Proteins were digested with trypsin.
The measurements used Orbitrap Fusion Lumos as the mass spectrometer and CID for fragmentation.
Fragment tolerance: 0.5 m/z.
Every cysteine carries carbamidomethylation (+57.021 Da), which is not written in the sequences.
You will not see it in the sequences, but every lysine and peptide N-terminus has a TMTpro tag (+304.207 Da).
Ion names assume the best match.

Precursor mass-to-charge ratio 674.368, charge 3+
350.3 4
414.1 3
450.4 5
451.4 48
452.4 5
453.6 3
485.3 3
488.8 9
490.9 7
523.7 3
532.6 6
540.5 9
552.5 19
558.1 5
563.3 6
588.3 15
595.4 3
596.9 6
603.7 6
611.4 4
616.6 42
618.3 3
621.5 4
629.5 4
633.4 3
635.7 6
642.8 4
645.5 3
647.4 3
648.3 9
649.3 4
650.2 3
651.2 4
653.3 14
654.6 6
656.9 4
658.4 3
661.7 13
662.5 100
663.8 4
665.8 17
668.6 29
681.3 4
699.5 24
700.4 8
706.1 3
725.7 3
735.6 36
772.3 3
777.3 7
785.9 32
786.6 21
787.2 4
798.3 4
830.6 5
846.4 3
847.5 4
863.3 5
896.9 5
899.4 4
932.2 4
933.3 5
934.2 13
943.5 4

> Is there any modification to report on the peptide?
Nope.

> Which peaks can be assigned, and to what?
451.4	y1
735.6	b11²⁺ or b4
785.9	b12²⁺
668.6	precursor-H2O³⁺
699.5	y3
552.5	y2
648.3	b3
488.8	b7²⁺
700.4	y3 iso1
452.4	y1 iso1
649.3	b3 iso1

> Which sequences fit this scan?
* EDVSGIASCVFTK	0.98

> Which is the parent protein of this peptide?
LLGL scribble cell polarity complex component 2 (LLGL2, Q6P1M3), residues 893 to 905.

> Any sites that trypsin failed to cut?
Count: 0.